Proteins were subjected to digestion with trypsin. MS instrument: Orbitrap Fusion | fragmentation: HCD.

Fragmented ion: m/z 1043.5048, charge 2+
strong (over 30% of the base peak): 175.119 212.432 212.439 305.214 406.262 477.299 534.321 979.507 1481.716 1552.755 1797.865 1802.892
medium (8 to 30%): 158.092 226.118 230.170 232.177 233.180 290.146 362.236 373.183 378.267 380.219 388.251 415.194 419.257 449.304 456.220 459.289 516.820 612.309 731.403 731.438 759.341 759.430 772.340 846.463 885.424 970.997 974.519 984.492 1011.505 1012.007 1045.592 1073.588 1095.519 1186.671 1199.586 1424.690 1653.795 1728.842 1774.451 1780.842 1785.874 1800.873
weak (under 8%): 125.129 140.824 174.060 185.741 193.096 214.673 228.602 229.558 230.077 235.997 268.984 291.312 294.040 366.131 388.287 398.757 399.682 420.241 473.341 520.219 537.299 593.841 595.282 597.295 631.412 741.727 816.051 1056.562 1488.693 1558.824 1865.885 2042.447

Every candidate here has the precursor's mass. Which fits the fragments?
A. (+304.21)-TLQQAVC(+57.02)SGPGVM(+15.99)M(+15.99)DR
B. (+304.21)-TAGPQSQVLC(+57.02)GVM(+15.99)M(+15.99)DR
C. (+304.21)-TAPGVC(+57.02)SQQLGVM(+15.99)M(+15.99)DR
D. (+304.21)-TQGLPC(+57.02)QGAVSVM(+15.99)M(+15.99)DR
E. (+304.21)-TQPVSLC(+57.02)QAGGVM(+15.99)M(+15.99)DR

B. Matching b and y ions: 3 for A, 10 for B, 4 for C, 4 for D and 4 for E.

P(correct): 99%
Ions assigned: 158.092 y1-NH3+, 175.119 y1+, 226.118 internal AGP, 290.146 y2+, 305.214 tag ion, 373.183 y3-CH4SO+, 378.267 a1+, 406.262 b1+, 449.304 a2+, 459.289 b2-H2O+, 477.299 b2+, 520.219 y4-CH4SO+, 534.321 b3+, 731.438 a5+, 759.430 b5+, 846.463 b6+, 974.519 b7+, 1011.505 precursor-CH4SO++, 1012.007 precursor-CH4SO++ 13C, 1045.592 a8+, 1056.562 b8-NH3+, 1073.588 b8+, 1186.671 b9+, 1488.693 y13-CH4SO+